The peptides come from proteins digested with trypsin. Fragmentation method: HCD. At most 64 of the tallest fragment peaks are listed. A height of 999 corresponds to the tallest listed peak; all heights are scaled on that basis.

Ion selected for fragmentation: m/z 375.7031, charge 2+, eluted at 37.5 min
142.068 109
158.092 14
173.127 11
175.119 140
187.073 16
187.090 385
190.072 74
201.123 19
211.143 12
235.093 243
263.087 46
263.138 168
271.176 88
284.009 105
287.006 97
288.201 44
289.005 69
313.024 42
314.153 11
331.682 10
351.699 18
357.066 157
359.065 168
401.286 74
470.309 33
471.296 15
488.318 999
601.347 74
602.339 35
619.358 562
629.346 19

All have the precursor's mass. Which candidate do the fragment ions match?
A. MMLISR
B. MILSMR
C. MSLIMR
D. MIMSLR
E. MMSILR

E, i.e. MMSILR. b and y ion matches: 4 for A, 2 for B, 2 for C, 3 for D and 6 for E.

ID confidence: confident, 98%
Annotated peaks: y1 175.119; y2 288.201; y3 401.286; y4 488.318; y5 619.358; b2 263.087; y1-NH3 158.092; y2-NH3 271.176; y4-H2O 470.309; y4-NH3 471.296; y5-H2O 601.347; a2 235.093; int. SI-CO 173.127; int. SI 201.123